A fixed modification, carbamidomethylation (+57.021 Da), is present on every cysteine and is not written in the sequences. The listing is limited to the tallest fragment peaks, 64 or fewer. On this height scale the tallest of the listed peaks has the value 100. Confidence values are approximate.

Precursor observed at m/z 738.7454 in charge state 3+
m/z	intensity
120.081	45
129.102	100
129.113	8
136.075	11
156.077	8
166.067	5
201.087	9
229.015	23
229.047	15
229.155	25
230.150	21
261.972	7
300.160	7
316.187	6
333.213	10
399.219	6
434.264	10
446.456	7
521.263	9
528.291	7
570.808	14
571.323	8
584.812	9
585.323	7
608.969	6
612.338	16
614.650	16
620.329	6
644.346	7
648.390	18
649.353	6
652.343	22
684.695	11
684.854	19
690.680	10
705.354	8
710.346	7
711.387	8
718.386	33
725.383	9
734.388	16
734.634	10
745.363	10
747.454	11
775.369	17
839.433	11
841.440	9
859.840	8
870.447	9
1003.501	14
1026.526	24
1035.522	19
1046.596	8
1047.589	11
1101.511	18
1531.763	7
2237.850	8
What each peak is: 333.213 y3 +KSV, 434.264 y4 +T, 648.390 y6 +TI, 747.454 y7 +V, 1046.596 y10 +AEV, 612.338 b6, 584.812 b11 2+, 620.329 b12 2+ +A, 684.854 b13 2+ +E, 734.388 b14 2+ +V, 316.187 y3-NH3, 725.383 b14-H2O 2+
Interpretation: KAESPVKEEAVAEVVTITKSV [0.90]
Modified residues: none
Molecular formula: C97H168N24O34
Error: -0.5 ppm
Explained intensity: 18%

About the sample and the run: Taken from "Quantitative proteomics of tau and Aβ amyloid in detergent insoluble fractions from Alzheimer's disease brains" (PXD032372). The sample originates from Homo sapiens. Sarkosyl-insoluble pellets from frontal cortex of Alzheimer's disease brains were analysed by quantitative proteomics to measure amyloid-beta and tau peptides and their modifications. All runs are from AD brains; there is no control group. Sample conditions: material: frontal cortex; clinical group: Alzheimer's disease. Protease: Lys-N. How were the spectra acquired? On Orbitrap Eclipse, using HCD.